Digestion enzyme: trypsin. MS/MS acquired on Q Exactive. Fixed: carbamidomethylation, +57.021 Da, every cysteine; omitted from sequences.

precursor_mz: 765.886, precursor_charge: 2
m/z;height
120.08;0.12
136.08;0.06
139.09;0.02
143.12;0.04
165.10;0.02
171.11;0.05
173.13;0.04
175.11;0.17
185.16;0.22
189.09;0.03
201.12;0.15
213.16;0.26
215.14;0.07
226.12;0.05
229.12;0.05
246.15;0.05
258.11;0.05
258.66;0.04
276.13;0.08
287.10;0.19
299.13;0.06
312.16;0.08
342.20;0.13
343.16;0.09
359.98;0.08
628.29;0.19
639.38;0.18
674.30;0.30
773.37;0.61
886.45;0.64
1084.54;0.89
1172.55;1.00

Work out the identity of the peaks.
1172.55: b11; 1084.54: y11-H2O; 886.45: b8; 773.37: b7; 213.16: b2; 185.16: a2; 628.29: y7-NH3; 287.10: internal GND; 175.11: y2; 201.12: internal DL-CO; 342.20: b3; 343.16: internal NDL; 171.11: internal LG; 246.15: y3; 229.12: internal DL; 143.12: internal LG-CO; 189.09: internal ST

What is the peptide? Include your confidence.
VIESTQDLGNDLAGV
Chance of being right: 99%

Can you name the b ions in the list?
b2, b3, b7, b8 and b11.

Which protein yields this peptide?
Spectrin beta chain, non-erythrocytic 1 (SPTBN1, Q01082), residues 977 to 991.

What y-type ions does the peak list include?
y2 and y3.